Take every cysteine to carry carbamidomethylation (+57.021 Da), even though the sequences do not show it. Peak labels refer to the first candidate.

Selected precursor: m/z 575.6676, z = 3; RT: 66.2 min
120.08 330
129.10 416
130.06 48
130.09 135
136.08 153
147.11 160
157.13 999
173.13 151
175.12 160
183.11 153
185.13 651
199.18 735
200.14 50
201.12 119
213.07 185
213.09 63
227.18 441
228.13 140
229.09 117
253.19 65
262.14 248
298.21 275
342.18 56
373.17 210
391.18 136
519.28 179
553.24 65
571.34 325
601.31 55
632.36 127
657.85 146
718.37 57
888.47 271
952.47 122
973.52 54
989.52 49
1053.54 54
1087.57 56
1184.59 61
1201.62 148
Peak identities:
- y1, 147.11
- y2, 262.14
- y3, 391.18
- y4, 519.28
- y5, 632.36
- y8, 973.52
- y9, 1087.57
- y10, 1201.62
- y10++, 601.31
- y11++, 657.85
- b2, 185.13
- b3, 298.21
- y1-H2O, 129.10
- y1-NH3, 130.09
- y3-H2O, 373.17
- y10-NH3, 1184.59
- a2, 157.13
- internal-LL-CO, 199.18
- internal-LN-CO, 200.14
- internal-LL, 227.18
- internal-LN, 228.13
- internal-NN, 229.09
- internal-LNN, 342.18
ID: ALLLLNNNNILKEDK
Chance of being right: 99%
Mods: none | Precursor error: -1.3 ppm | Intensity explained: 70% | Backbone bonds with an ion: 11 of 14 | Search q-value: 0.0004 | From protein: NTR domain-containing protein (DPMN_128611, A0A9D4JWL6) | Location: 59-73 | Taxon: Dreissena polymorpha | Precursor neutral mass: 1723.981 Da | Order not fixed by the main ion series: A1-L2, N8-I10

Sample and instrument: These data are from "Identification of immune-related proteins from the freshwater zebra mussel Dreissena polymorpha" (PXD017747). The biological material was derived from Dreissena polymorpha. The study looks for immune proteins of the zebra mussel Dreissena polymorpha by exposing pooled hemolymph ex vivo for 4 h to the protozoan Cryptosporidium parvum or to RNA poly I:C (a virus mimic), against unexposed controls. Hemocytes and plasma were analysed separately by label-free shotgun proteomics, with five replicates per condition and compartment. Peptides were produced with trypsin as the protease. MS used: Q Exactive HF.